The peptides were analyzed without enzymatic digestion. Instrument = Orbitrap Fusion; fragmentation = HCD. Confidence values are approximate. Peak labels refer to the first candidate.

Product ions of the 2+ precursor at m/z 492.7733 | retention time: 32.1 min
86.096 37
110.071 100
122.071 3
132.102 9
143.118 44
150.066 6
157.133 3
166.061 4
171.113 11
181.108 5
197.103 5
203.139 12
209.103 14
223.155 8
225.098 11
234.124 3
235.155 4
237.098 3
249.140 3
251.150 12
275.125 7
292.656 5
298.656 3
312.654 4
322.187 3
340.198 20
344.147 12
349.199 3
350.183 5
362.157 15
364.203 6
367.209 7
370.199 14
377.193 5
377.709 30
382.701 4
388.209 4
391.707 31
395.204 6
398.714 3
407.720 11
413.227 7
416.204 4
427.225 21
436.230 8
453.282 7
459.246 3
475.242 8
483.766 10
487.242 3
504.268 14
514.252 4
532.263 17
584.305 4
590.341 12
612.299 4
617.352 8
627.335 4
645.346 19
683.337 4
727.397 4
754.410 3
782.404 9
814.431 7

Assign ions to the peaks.
132.102 is y1 +L | 203.139 is y2 +A | 340.198 is y3 +H | 453.282 is y4 +I | 590.341 is y5 +H | 727.397 is y6 +H | 364.203 is y6++ | 814.431 is y7 +S | 407.720 is y7++ | 171.113 is b2 +GL | 395.204 is b4 +SH | 532.263 is b5 +H | 645.346 is b6 +I | 782.404 is b7 +H | 391.707 is b7++ | 427.225 is b8++ +A | 322.187 is y3-H2O | 398.714 is y7-H2O++ | 377.193 is b4-H2O | 514.252 is b5-H2O | 627.335 is b6-H2O | 382.701 is b7-H2O++ | 143.118 is a2 | 367.209 is a4 | 504.268 is a5 | 617.352 is a6 | 754.410 is a7 | 483.766 is precursor-H2O++ | 181.108 is internal-HA-CO | 197.103 is internal-SH-CO | 209.103 is internal-HA | 223.155 is internal-HI-CO | 225.098 is internal-SH | 251.150 is internal-HI | 275.125 is internal-HH | 344.147 is internal-SHH-H2O | 362.157 is internal-SHH | 388.209 is internal-HHI | 459.246 is internal-HIHA | 475.242 is internal-LSHH | 86.096 is imm L/I | 110.071 is imm H

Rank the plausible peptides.
1) GLSHHIHAL (99%)

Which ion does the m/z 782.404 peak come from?
Assignment for m/z 782.404: b7, i.e. the first 7 residues (GLSHHIH), charge 1+.

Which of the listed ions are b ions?
b2, b4, b5, b6, b7 and b8.

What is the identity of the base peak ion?
The peak at m/z 110.071 is imm H: the immonium ion of histidine.